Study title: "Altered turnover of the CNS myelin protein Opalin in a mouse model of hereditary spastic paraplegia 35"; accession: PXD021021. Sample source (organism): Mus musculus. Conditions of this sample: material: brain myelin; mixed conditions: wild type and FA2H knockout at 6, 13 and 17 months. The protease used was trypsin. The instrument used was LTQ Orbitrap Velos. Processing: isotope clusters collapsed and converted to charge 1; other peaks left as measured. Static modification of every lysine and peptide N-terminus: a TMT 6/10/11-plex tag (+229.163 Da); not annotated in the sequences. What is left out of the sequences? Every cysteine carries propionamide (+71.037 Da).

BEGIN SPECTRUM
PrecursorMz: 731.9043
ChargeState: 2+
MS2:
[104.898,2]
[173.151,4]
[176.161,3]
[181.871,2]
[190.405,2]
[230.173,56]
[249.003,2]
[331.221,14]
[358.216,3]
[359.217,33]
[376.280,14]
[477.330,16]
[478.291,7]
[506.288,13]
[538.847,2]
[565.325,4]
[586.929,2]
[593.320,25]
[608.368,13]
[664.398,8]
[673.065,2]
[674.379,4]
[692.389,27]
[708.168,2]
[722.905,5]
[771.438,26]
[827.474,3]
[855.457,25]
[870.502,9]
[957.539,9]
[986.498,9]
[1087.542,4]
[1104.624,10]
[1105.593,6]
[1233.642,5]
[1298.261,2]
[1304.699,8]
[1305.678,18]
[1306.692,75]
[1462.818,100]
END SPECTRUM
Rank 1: EFSVYMTK, probability 99%
Modifications: only the fixed ones; Chemical formula: C62[13C]8H109N11[15N]2O18S; Intensity explained: 73%; Bonds covered: 7 of 7; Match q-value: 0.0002; Species: Mus musculus; Precursor neutral mass: 1461.794 Da; Stretches of unproven order: none
Matched peaks:
mz,ion
230.173,tag ion
331.221,a1
359.217,b1
376.280,y1
477.330,y2
478.291,a2
506.288,b2
565.325,a3
593.320,b3
608.368,y3
664.398,a4
674.379,b4-H2O
692.389,b4
722.905,precursor-H2O++
771.438,y4
855.457,b5
870.502,y5
957.539,y6
986.498,b6
1087.542,b7
1462.818,precursor